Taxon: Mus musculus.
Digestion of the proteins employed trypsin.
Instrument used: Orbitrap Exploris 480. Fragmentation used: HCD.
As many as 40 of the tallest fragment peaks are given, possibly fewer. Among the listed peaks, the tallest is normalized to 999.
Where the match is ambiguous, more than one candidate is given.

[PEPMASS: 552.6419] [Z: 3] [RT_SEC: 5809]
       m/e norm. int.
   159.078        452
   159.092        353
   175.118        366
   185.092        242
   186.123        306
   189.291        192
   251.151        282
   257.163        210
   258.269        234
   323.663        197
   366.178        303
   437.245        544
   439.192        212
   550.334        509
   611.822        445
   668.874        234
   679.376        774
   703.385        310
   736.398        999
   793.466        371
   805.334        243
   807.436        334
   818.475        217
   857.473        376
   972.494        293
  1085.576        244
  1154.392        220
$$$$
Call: AIIHVSDIQELYVR (0.90)
Modified residues: none | Chemical formula: C75H122N20O22 | Protein match: Nuclear pore membrane glycoprotein 210 (Nup210, Q9QY81) | Precursor neutral mass: 1654.904 Da | Order taken from the database: A1-D7, Y12-V13
Ion assignments: 175.118 y1, 257.163 y2-NH3, 437.245 y3, 439.192 int(HVSD), 550.334 y4, 679.376 y5, 736.398 b7, 807.436 y6